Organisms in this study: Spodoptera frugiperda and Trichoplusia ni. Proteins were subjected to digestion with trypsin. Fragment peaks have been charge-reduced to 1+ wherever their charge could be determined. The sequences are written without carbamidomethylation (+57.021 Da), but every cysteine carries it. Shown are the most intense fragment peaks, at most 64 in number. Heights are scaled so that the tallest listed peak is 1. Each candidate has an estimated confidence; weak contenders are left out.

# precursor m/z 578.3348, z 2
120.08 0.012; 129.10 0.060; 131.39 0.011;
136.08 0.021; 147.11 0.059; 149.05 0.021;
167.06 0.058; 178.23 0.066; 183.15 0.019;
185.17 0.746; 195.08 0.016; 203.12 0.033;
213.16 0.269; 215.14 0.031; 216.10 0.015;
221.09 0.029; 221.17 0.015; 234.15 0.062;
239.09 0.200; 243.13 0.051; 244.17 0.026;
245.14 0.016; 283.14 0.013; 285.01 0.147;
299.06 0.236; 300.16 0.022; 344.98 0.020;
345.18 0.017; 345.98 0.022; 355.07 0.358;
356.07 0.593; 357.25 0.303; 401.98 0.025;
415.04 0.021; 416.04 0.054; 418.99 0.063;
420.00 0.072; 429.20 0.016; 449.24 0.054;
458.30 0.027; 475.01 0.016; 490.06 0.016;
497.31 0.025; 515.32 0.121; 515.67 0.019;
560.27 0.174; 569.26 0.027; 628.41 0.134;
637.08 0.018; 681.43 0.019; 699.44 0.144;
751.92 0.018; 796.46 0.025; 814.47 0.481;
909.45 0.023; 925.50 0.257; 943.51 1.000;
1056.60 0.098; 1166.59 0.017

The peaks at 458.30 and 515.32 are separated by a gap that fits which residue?
The interval measures 57.02 and matches glycine (G), residue mass 57.02.

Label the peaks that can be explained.
y9	943.51
a2	185.17
y8	814.47
y3	357.25
b2	213.16
y9-H2O	925.50
y7	699.44
y6	628.41
y5	515.32
y10	1056.60
y1-H2O	129.10
y1	147.11
int(IE)	243.13
int(IE-CO)	215.14
y4	458.30
y8-H2O	796.46
y5-H2O	497.31
int(N[+0.9840]AL)	300.16
y7-H2O	681.43
int(IEN[+0.9840]A)	429.20

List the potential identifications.
* VIEN[+0.9840]ALGTPIK (prob. 99%)

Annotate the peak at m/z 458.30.
Assignment for m/z 458.30: y4, i.e. the last 4 residues (TPIK), charge 1+.

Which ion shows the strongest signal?
The ion observed at m/z 943.51 is y9. It represents the last 9 residues (ENALGTPIK), charge 1+.